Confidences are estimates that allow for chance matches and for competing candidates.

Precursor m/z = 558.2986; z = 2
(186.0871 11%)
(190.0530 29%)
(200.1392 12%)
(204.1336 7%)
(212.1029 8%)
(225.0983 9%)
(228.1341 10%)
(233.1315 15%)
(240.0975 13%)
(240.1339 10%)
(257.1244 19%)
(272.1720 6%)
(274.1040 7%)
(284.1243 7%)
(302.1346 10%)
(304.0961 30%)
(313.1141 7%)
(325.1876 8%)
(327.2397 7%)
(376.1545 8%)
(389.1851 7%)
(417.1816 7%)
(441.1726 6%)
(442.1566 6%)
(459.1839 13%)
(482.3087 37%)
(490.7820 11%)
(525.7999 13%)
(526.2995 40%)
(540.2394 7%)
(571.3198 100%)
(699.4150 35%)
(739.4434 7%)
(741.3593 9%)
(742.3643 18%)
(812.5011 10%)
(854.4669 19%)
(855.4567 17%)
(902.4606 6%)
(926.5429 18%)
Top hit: [Acetyl]-M[Oxidation]NLKPLADR
Chance of being right: 99%
Next best: none close
PTMs: acetylation on the N-terminus and oxidation on M1 | Calculated mass: 1114.5805 Da | Bonds covered: 4 of 8 | Protein match: Co-chaperonin GroES (groES, Q8KF03) | Species: Chlorobaculum tepidum | Neutral mass: 1114.583 Da
Matched peaks:
- 571.3198: y(5)
- 526.2995: precursor-CH4SO^2
- 699.4150: y(6)
- 304.0961: b(2)
- 190.0530: b(1)
- 926.5429: y(8)
- 240.0975: b(2)-CH4SO
- 812.5011: y(7)
- 389.1851: a(3)
- 417.1816: b(3)

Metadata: Sample organism: Chlorobaculum tepidum TLS. Sample details: material: whole cell lysate; time: 40 hours post incubation. Enzymatic digestion was performed using trypsin. Fragmentation used: HCD.